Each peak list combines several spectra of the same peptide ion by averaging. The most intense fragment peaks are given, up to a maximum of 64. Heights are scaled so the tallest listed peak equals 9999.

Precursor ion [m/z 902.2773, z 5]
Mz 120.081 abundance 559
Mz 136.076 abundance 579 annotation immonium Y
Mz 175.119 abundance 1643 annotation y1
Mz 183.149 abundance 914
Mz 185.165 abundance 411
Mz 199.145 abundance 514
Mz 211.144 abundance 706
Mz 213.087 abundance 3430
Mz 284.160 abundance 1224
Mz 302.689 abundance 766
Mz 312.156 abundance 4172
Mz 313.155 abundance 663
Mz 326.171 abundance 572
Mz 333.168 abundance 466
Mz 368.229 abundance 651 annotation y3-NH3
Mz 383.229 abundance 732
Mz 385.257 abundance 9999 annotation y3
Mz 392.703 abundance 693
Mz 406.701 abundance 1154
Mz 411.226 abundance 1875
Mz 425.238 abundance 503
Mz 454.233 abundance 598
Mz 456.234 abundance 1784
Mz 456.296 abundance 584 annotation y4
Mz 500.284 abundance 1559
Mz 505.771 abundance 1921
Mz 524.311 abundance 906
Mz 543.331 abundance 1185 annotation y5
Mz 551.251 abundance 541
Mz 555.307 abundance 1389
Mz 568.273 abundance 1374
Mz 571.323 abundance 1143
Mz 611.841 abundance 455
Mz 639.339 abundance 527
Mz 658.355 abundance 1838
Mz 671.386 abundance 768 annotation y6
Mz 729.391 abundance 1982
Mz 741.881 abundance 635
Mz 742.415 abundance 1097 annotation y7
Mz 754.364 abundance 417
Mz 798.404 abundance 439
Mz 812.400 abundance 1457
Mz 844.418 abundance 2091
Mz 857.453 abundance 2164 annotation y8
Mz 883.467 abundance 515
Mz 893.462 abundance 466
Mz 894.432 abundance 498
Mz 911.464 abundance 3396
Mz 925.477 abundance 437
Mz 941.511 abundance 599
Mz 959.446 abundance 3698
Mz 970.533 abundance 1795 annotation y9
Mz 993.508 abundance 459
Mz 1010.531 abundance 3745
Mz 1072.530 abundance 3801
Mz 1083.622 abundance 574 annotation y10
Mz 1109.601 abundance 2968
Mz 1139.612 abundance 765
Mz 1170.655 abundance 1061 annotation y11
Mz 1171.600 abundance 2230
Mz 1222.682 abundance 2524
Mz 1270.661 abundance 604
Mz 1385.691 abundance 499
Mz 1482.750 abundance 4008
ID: QALIVTQTM[Oxidation]KGLDIQKVAGTWYSLAM[Oxidation]AASDISLLDAQSAPLR (prob. 60%)

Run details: The sample is from Escherichia coli. Note that fragmentation was by HCD.